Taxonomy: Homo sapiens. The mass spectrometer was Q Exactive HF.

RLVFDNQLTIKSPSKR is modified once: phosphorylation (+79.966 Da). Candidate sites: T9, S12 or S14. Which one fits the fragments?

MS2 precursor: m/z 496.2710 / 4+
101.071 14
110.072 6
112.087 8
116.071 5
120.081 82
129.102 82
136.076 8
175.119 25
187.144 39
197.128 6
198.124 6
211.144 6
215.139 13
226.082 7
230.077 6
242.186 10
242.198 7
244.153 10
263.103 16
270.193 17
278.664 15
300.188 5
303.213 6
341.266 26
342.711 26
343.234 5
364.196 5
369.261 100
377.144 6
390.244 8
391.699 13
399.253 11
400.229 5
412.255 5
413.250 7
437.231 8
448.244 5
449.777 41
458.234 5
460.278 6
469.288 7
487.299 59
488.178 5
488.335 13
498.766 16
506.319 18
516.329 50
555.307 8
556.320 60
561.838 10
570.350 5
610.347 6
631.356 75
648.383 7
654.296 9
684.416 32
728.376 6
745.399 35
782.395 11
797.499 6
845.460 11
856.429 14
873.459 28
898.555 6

Site assignment: S12 (RLVFDNQLTIKS[Phospho]PSKR). With the modification on S12 there is a fit to y4^2 at 244.153, y3 at 390.244 and y4 at 487.299; with it on S14 there is not. Judged by y6^2 at 391.699, y5 at 654.296 and y6 at 782.395, the fit is to S12 and not to T9.

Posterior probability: 0.99
Peaks accounted for: 101.071 [imm Q] | 112.087 [imm R-17] | 120.081 [imm F] | 175.119 [y1] | 187.144 [int. LT-28] | 197.128 [int. LT-18] | 215.139 [int. LT] | 230.077 [int. DN] | 242.186 [int. IK] | 242.198 [a2] | 244.153 [y4^2] | 263.103 [int. FD] | 270.193 [b2] | 278.664 [y5-98^2] | 303.213 [y2] | 341.266 [a3] | 342.711 [y6-98^2] | 343.234 [int. TIK] | 364.196 [b6-18^2] | 369.261 [b3] | 377.144 [int. FDN] | 390.244 [y3] | 391.699 [y6^2] | 399.253 [y7-98^2] | 437.231 [b7^2] | 448.244 [y7^2] | 449.777 [y8-98^2] | 469.288 [y4-18] | 487.299 [y4] | 488.335 [a4] | 498.766 [y8^2] | 506.319 [y9-98^2] | 516.329 [b4] | 555.307 [y9^2] | 556.320 [y5-98] | 570.350 [y10-98^2] | 631.356 [b5] | 654.296 [y5] | 684.416 [y6-98] | 728.376 [b6-17] | 745.399 [b6] | 782.395 [y6] | 797.499 [y7-98] | 845.460 [a7] | 856.429 [b7-17] | 873.459 [b7] | 898.555 [y8-98]